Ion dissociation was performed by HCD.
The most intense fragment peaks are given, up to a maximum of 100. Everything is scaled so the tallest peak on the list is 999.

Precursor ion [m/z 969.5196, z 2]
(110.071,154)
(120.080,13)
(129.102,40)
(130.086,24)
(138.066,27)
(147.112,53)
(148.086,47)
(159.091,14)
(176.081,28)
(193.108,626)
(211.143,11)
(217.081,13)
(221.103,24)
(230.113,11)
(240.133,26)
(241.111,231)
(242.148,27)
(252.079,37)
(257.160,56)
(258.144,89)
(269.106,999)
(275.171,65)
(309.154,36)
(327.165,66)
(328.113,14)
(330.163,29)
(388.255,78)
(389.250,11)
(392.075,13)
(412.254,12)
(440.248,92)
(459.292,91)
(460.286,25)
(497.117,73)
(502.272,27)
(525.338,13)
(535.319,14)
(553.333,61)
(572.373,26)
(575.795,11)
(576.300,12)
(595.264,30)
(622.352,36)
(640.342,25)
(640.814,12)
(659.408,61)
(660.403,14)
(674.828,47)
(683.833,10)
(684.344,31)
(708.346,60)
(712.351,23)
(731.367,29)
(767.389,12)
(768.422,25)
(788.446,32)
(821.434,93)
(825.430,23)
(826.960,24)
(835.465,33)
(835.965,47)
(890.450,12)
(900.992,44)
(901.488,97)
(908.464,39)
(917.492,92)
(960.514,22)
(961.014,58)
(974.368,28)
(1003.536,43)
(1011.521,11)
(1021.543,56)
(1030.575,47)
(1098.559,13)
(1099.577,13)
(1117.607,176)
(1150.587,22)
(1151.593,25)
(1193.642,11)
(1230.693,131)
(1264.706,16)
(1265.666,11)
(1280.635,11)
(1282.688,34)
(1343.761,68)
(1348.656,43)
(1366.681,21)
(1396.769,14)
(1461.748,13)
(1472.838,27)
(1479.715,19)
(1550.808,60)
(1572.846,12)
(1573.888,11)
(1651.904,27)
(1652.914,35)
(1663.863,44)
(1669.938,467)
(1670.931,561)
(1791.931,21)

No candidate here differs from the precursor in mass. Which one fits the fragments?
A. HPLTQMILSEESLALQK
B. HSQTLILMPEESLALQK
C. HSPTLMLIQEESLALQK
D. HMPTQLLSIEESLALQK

HMPTQLLSIEESLALQK, candidate D. b and y ions with a match: 21 for A, 17 for B, 17 for C and 28 for D.

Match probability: 99%
Peak annotations:
b_2: 269.106
y_15 M+1: 1670.931
y_15: 1669.938
a_2: 241.111
y_10: 1117.607
immonium H: 110.071
y_11: 1230.693
b_7: 821.434
internal PTQL: 440.248
y_8: 917.492
y_4: 459.292
y_2-NH3: 258.144
y_3: 388.255
y_12: 1343.761
internal PTQ: 327.165
y_2: 275.171
y_6: 659.408
internal PTQLL: 553.333
b_14: 1550.808
b_6: 708.346
p-NH3++: 961.014
y_2-H2O: 257.160
b_9: 1021.543
y_1: 147.112
b_12-H2O++: 674.828
y_15++ M+1: 835.965
y_9: 1030.575
y_16++: 900.992
b_15: 1663.863
b_9-H2O: 1003.536
b_12-H2O: 1348.656
y_1-H2O: 129.102
b_8: 908.464
internal PTQ-H2O: 309.154
y_15-NH3: 1652.914
y_15++: 835.465
y_7: 788.446
b_5: 595.264
b_13-H2O++: 731.367
internal SIE: 330.163
b_9-H2O++: 502.272
internal QL: 242.148
y_15-H2O: 1651.904
y_5: 572.373
b_10 M+1: 1151.593
y_15-NH3++: 826.960
y_1-NH3: 130.086
b_10: 1150.587
p-H2O++: 960.514
b_16: 1791.931
b_12: 1366.681
b_13-H2O: 1461.748
internal ES: 217.081
b_10++ M+1: 576.300
b_14-NH3++: 767.389
b_8-H2O: 890.450
b_10++: 575.795
internal TQ: 230.113
b_12++: 683.833